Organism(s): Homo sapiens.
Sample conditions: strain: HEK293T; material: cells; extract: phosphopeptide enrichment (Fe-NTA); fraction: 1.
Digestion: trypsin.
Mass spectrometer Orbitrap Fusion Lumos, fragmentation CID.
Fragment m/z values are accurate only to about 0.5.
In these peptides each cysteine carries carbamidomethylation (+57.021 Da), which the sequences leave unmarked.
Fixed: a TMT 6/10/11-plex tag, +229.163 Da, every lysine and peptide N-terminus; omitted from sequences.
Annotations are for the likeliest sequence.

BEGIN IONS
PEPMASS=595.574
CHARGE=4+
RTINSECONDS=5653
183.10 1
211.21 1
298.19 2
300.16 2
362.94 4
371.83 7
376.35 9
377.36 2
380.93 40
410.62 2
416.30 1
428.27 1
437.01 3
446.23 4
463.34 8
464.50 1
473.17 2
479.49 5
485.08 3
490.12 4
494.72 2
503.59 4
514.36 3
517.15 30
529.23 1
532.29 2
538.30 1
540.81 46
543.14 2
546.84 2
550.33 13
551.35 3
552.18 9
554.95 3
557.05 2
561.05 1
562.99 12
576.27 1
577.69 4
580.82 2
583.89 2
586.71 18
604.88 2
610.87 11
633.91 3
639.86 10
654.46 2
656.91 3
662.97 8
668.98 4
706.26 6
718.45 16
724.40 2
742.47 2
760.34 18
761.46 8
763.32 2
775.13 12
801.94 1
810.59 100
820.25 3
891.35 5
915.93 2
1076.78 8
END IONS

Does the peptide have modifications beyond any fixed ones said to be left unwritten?
Yes, list phosphorylation on S6.

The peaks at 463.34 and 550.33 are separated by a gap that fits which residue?
Spacing 86.99 -> serine (S), residue mass 87.03.

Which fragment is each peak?
b13^2 810.59, y5^2 380.93, y5 760.34, y9^2 586.71, b11^2 718.45, y3 550.33, b12^2 775.13, y1 376.35, b4-18 552.18, y2 463.34, y2-17 446.23, y3 M+1 551.35, b9^2 604.88, b10^2 654.46, y5-18 742.47, y1 M+1 377.36, y2 M+1 464.50

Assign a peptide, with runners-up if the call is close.
- EPGGRS(ph)PAFVQLAPLSSK: confident

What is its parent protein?
Host cell factor 1 (HCFC1, P51610), residues 1200 to 1217.

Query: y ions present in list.
y1, y2, y3, y5 and y9.

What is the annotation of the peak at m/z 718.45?
The peak at m/z 718.45 is assigned to b11^2, which represents the first 11 residues (EPGGRSPAFVQ), charge 2+.

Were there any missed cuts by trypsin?
1, namely after R5.